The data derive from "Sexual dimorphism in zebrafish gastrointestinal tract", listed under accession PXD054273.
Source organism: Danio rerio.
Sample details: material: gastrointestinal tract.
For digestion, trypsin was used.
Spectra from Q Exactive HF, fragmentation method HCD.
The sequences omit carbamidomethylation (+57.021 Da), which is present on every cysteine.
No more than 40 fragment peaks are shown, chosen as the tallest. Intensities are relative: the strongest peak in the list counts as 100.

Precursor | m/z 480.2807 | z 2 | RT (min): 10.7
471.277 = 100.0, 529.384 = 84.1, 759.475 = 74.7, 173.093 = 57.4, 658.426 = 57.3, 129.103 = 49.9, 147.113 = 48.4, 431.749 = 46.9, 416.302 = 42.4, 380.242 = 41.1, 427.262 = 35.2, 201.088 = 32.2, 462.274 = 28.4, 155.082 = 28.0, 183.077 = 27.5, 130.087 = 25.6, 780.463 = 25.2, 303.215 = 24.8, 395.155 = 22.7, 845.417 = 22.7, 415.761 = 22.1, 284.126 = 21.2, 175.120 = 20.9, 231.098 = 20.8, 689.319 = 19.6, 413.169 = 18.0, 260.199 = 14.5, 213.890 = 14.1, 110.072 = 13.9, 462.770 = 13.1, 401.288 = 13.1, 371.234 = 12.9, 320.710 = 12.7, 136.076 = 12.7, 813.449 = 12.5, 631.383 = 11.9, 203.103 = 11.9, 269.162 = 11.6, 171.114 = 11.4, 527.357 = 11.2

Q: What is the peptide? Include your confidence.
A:
- EATELLRK: secure, 99%

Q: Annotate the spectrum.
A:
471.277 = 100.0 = parent-H2O++, 529.384 = 84.1 = y(4), 759.475 = 74.7 = y(6), 173.093 = 57.4 = a(2), 658.426 = 57.3 = y(5), 129.103 = 49.9 = y(1)-H2O, 147.113 = 48.4 = y(1), 431.749 = 46.9 = n/a, 416.302 = 42.4 = y(3), 380.242 = 41.1 = y(6)++, 427.262 = 35.2 = n/a, 201.088 = 32.2 = b(2), 462.274 = 28.4 = n/a, 155.082 = 28.0 = n/a, 183.077 = 27.5 = b(2)-H2O, 130.087 = 25.6 = y(1)-NH3, 780.463 = 25.2 = n/a, 303.215 = 24.8 = y(2), 395.155 = 22.7 = n/a, 845.417 = 22.7 = n/a, 415.761 = 22.1 = y(7)++, 284.126 = 21.2 = b(3)-H2O, 175.120 = 20.9 = n/a, 231.098 = 20.8 = internal TE, 689.319 = 19.6 = n/a, 413.169 = 18.0 = b(4)-H2O, 260.199 = 14.5 = n/a, 213.890 = 14.1 = n/a, 110.072 = 13.9 = n/a, 462.770 = 13.1 = n/a, 401.288 = 13.1 = n/a, 371.234 = 12.9 = y(6)-H2O++, 320.710 = 12.7 = y(5)-H2O++, 136.076 = 12.7 = n/a, 813.449 = 12.5 = b(7), 631.383 = 11.9 = n/a, 203.103 = 11.9 = internal TE-CO, 269.162 = 11.6 = n/a, 171.114 = 11.4 = n/a, 527.357 = 11.2 = n/a

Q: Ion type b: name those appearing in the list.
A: b2 and b7.

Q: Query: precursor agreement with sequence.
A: The calculated m/z comes out at 480.2796, for an error of +2.2 ppm.

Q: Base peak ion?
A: Ion parent-H2O++ is the peak at m/z 471.277: the whole peptide after loss of water.

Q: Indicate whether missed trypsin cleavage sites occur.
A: 1 skipped, after R7.